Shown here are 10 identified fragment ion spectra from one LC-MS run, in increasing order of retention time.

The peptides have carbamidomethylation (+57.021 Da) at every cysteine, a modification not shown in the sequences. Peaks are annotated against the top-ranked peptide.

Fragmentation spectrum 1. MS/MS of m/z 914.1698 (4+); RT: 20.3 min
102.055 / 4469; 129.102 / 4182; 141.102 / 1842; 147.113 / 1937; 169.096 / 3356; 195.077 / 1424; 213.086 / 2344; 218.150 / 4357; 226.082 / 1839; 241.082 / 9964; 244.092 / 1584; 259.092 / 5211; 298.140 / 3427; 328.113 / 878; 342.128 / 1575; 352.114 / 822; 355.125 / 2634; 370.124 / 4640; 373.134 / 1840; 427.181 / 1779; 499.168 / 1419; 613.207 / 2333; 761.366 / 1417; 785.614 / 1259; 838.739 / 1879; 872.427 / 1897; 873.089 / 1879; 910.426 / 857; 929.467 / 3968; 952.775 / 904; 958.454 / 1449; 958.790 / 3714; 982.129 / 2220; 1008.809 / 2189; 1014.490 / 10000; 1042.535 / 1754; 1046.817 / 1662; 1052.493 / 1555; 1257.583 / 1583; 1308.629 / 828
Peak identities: y1 +K = 147.113; y2 +A = 218.150; y8 = 929.467; y9 +L = 1042.535; y22+++ = 838.739; y23+++ +T = 872.427; y25+++ +EE = 958.454; y26+++ +A = 982.129; y27+++ +P = 1014.490; y28+++ +N = 1052.493; b2 +[Gln->pyro-Glu]-QE = 241.082; b3 +E = 370.124; b4 +E = 499.168; b5 +N = 613.207; y1-H2O = 129.102; b3-H2O = 352.114; a2 = 213.086; a3 = 342.128; internal-PA-CO = 141.102; internal-PA = 169.096; internal-EN-H2O = 226.082; internal-EN = 244.092; internal-EE = 259.092; internal-PAE = 298.140; internal-EEN-H2O = 355.125; internal-EEN = 373.134; internal-PAEE = 427.181; imm. E = 102.055; y25+++ iso1 = 958.790
Candidates:
1) [Gln->pyro-Glu]-QEEENPAEETGEEKQDTQEKEGILPERAEEAK, fairly confident
Cleavages seen: 12 of 31

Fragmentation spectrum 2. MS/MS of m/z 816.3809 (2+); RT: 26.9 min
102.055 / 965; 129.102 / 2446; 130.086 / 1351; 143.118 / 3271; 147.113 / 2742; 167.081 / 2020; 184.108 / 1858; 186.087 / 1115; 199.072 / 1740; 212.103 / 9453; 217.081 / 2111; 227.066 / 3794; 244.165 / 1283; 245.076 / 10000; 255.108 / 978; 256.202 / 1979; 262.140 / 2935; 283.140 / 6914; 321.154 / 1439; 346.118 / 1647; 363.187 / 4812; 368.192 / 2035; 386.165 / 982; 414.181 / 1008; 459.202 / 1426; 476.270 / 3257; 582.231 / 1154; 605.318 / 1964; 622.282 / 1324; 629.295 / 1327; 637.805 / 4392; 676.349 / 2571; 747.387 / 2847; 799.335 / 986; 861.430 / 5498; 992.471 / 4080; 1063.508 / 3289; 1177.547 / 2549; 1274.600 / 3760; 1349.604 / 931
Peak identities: y1 +K = 147.113; y2 +D = 262.140; y3 +T = 363.187; y4 +I = 476.270; y5 +E = 605.318; y6 +A = 676.349; y7 +A = 747.387; y8 +N = 861.430; y9 +M = 992.471; y10 +A = 1063.508; y11 +N = 1177.547; y12 +P = 1274.600; y12++ = 637.805; b2 +Q[Deamidated]D = 245.076; y1-H2O = 129.102; y1-NH3 = 130.086; y12-NH3++ = 629.295; b2-H2O = 227.066; b6-H2O = 622.282; a1 = 102.055; a2 = 217.081; internal-PN-CO = 184.108; internal-NA = 186.087; internal-PN = 212.103; internal-PNA = 283.140; internal-NAAE = 386.165; internal-PNAM = 414.181
Candidates:
1) Q[Deamidated]DLPNAMNAAEITDK, confident
Cleavages seen: 13 of 14

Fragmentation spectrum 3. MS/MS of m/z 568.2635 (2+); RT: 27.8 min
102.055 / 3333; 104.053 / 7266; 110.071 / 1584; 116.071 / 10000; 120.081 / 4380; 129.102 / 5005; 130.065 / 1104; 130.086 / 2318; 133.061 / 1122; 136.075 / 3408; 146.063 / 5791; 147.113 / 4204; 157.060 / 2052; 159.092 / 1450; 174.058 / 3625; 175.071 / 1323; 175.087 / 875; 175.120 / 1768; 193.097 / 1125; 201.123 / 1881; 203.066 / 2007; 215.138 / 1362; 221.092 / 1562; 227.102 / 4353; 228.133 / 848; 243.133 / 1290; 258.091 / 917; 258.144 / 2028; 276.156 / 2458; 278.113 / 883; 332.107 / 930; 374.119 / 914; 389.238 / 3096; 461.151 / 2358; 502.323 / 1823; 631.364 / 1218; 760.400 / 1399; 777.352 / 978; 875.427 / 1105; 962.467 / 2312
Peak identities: y1 +K = 147.113; y2 +E = 276.156; y3 +L = 389.238; y4 +I = 502.323; y5 +E = 631.364; y6 +E = 760.400; y7 +D = 875.427; y8 +S = 962.467; b1 +[Acetyl]-M = 174.058; y1-H2O = 129.102; y1-NH3 = 130.086; y2-H2O = 258.144; a1 = 146.063; internal-SDE = 332.107; internal-DEE = 374.119; internal-SDEE = 461.151; imm. E = 102.055; imm. M = 104.053
Candidates:
1) [Acetyl]-MSDEEILEK, confident
Cleavages seen: 8 of 8

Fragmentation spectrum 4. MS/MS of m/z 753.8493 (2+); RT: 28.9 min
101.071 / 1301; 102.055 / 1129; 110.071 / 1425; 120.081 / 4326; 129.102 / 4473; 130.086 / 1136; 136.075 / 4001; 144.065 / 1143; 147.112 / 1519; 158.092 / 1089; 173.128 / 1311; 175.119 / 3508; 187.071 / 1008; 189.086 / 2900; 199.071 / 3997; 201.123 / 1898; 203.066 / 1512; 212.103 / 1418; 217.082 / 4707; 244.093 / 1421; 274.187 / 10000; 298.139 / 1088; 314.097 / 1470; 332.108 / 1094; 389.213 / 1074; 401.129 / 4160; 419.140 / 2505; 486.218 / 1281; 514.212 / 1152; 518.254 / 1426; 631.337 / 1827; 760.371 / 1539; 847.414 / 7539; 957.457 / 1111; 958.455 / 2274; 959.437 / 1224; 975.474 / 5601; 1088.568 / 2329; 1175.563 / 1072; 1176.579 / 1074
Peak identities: y1 +R = 175.119; y2 +V = 274.187; y3 +D = 389.213; y4 +E = 518.254; y5 +I = 631.337; y7 +SQ[Deamidated] = 847.414; y8 +Q = 975.474; y9 +L = 1088.568; b2 +DT = 217.082; b3 +D = 332.108; b4 +S = 419.140; y1-NH3 = 158.092; y8-H2O = 957.457; y8-NH3 = 958.455; b2-H2O = 199.071; b3-H2O = 314.097; b4-H2O = 401.129; b5-H2O = 514.212; a2 = 189.086; internal-SL-CO = 173.128; internal-SL = 201.123; internal-DS = 203.066; imm. Q = 101.071; imm. E = 102.055
Candidates:
1) DTDSLQSQ[Deamidated]IEDVR, confident
Cleavages seen: 10 of 12

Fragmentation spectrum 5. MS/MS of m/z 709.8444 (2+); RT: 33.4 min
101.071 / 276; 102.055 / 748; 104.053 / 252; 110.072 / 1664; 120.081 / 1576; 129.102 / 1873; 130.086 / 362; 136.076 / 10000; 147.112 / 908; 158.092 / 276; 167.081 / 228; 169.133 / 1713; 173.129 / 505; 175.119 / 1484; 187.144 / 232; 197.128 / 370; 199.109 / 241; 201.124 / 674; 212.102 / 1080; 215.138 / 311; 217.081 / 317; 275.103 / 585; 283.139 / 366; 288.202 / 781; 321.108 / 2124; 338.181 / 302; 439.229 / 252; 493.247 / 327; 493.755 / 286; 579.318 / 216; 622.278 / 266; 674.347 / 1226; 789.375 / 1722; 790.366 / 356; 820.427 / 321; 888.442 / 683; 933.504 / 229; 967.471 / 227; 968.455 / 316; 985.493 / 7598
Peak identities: y1 +R = 175.119; y2 +L = 288.202; y5 +QEE = 674.347; y6 +D = 789.375; y7 +V = 888.442; y8 +P = 985.493; y8++ = 493.247; b2 +[Acetyl]-DY = 321.108; y1-NH3 = 158.092; internal-PV-CO = 169.133; internal-PV = 197.128; imm. Q = 101.071; imm. E = 102.055; imm. Y = 136.076
Candidates:
1) [Acetyl]-DYIPVDQEELR, confident
Cleavages seen: 7 of 10

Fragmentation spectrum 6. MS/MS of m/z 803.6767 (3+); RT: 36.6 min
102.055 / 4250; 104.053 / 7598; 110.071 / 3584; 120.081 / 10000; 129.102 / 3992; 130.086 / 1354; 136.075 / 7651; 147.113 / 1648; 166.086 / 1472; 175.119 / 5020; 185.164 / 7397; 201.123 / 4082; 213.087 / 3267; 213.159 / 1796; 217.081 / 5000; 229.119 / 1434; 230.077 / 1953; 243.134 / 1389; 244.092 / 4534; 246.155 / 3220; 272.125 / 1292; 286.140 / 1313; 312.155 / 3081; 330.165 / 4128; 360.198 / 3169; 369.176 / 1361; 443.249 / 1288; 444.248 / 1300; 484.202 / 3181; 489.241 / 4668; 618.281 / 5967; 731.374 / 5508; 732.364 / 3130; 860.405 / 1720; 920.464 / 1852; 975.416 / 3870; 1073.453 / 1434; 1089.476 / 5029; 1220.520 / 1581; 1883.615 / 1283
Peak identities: y1 +R = 175.119; y2 +A = 246.155; y3 +N = 360.198; y4 +E = 489.241; y5 +Q[Deamidated] = 618.281; y6 +L = 731.374; y7 +E = 860.405; y9 +ND = 1089.476; y10 +M = 1220.520; b3 +ETV = 330.165; b2-H2O = 213.087; b3-H2O = 312.155; b4-H2O = 369.176; b5-H2O = 484.202; a1 = 102.055; internal-TV = 201.123; internal-DL = 229.119; internal-ND = 230.077; internal-LE = 243.134; internal-NE = 244.092; internal-VGD = 272.125; internal-GDL = 286.140; imm. M = 104.053
Candidates:
1) ETVGDLEAMNEMNDELQ[Deamidated]ENAR, confident
Cleavages seen: 10 of 20

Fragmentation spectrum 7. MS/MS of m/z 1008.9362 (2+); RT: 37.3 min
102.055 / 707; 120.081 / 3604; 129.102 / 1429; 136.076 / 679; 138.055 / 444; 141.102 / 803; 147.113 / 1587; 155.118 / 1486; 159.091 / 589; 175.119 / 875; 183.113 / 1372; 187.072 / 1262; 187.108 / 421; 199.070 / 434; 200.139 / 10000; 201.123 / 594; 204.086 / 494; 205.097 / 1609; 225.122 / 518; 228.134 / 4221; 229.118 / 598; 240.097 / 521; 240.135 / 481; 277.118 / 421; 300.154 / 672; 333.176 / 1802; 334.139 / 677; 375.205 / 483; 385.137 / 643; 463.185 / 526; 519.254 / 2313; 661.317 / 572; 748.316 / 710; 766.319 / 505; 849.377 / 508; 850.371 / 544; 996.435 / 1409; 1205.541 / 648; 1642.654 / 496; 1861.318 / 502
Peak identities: y1 +K = 147.113; y3 +GE = 333.176; y4 +W = 519.254; y6 +ND = 748.316; y7 +T = 849.377; y8 +F = 996.435; b2 +NI = 228.134; b3 +F = 375.205; y1-H2O = 129.102; a2 = 200.139; internal-GE = 187.072; internal-FG = 205.097; internal-EF = 277.118; internal-FGE = 334.139; internal-FGEE = 463.185; imm. E = 102.055; imm. F = 120.081; imm. W = 159.091
Candidates:
1) NIFGEESNEFTNDWGEK via the M+1 peak, fairly confident
Cleavages seen: 8 of 16

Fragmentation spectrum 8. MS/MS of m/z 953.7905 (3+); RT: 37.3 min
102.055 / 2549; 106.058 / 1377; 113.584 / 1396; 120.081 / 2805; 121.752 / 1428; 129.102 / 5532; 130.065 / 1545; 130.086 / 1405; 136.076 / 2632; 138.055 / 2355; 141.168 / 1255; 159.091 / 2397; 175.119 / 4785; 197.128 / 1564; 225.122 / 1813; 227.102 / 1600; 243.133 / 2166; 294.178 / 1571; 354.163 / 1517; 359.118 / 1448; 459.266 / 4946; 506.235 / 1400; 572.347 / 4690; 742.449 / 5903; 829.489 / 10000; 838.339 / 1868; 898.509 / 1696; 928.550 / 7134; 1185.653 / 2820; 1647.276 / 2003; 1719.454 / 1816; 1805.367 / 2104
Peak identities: y1 +R = 175.119; y4 +GNL = 459.266; y5 +I = 572.347; y7 +GI = 742.449; y8 +S = 829.489; y9 +V = 928.550; y11 +EQ = 1185.653; internal-LE-H2O = 225.122; internal-LE = 243.133; internal-DEN = 359.118; imm. E = 102.055
Candidates:
1) [Carbamyl]-VTNDARENEMDENLEQVSGIIGNLR, fairly confident
Cleavages seen: 7 of 24

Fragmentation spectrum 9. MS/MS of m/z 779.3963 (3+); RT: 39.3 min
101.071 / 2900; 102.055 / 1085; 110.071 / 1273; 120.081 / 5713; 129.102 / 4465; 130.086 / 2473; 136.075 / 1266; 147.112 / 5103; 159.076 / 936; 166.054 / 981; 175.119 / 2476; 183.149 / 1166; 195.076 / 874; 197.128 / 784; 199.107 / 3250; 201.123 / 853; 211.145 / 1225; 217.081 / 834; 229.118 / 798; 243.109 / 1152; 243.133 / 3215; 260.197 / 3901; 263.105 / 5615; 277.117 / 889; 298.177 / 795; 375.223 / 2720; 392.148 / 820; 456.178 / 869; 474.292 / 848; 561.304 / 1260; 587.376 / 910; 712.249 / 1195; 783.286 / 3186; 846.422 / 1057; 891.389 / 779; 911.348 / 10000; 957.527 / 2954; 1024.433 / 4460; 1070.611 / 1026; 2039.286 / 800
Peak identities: y1 +K = 147.112; y2 +L = 260.197; y3 +D = 375.223; y4 +V = 474.292; y5 +L = 587.376; y8 +NQQ = 957.527; y9 +L = 1070.611; b7 = 712.249; b8 +A = 783.286; b8++ = 392.148; b9 +Q = 911.348; b9++ = 456.178; b10 +I = 1024.433; y1-H2O = 129.102; y1-NH3 = 130.086; internal-DL-CO = 201.123; internal-TD = 217.081; internal-DL = 229.118; internal-NQ = 243.109; internal-LE = 243.133; imm. Q = 101.071; imm. E = 102.055; imm. H = 110.071
Candidates:
1) N[Deamidated]GGHETDAQILELNQQLVDLK, confident
Cleavages seen: 11 of 20

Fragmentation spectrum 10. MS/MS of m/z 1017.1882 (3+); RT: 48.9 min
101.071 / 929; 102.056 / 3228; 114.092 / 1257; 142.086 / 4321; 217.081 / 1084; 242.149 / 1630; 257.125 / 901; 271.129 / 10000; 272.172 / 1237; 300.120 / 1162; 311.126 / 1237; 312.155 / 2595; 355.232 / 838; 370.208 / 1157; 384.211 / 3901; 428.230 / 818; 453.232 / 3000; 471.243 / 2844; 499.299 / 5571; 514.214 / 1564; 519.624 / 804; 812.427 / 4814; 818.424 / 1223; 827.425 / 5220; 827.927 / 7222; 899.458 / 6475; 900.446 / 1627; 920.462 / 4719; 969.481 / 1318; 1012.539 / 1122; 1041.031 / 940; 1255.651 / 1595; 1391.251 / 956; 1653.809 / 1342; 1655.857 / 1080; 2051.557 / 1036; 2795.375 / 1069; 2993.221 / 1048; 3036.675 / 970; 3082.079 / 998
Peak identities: y2 +PR = 272.172; y4 +NL = 499.299; y7 +PTD = 812.427; y8 +S = 899.458; y9 +L = 1012.539; y11 +DK = 1255.651; y15++ = 827.425; y16++ +W = 920.462; y18++ +QL = 1041.031; b1 +[Acetyl]-V = 142.086; b2 +E = 271.129; b3 +L = 384.211; b4 +S = 471.243; b8 = 969.481; y15-H2O++ = 818.424; b4-H2O = 453.232; a1 = 114.092; internal-SE = 217.081; internal-QL = 242.149; internal-QQ = 257.125; internal-PSD = 300.120; internal-LQL = 355.232; internal-QQL = 370.208; internal-QLW = 428.230; internal-PSDVD = 514.214; imm. Q = 101.071; imm. E = 102.056; y15++ iso1 = 827.927
Candidates:
1) [Acetyl]-VELSEQQLQLWPSDVDKLSPTDNLPR, confident
Cleavages seen: 13 of 25

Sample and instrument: The sample was obtained from Homo sapiens. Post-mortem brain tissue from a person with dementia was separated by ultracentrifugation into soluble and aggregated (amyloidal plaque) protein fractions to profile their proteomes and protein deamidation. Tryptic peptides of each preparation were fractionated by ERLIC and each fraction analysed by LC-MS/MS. Conditions of this sample: run type: fraction series; material: post-mortem brain tissue; clinical group: dementia; fraction: ERLIC fraction 18. Proteolytic enzyme: trypsin. The spectra were recorded with HCD fragmentation.